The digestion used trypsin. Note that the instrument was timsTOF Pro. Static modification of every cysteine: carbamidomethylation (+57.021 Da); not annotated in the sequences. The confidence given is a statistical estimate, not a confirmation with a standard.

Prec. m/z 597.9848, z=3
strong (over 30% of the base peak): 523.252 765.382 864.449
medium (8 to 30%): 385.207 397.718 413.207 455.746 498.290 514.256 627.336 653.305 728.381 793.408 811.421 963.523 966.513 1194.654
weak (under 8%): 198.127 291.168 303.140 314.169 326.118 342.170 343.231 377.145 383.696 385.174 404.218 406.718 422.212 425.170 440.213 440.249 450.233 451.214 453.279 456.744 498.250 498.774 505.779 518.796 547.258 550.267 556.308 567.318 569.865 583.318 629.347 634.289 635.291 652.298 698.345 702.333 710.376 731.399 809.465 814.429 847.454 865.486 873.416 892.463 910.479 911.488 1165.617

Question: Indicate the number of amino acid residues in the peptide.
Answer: Residue count: 17.

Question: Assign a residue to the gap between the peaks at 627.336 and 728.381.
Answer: The residue matching the gap of 101.045 is threonine (T), residue mass 101.048.

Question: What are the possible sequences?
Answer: IAELAETTVVIETMSGK
P(correct): 0.99

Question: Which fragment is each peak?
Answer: 765.382 y7; 864.449 y8; 523.252 y5; 811.421 b8-H2O; 728.381 b7; 385.207 AELA internal; 963.523 y9; 627.336 b6; 498.290 b5; 710.376 b7-H2O; 1165.617 y11; 911.488 b9-H2O M+1; 314.169 b3; 652.298 y6; 634.289 y6-H2O; 910.479 b9-H2O; 583.318 y11^2+; 422.212 y4; 291.168 y3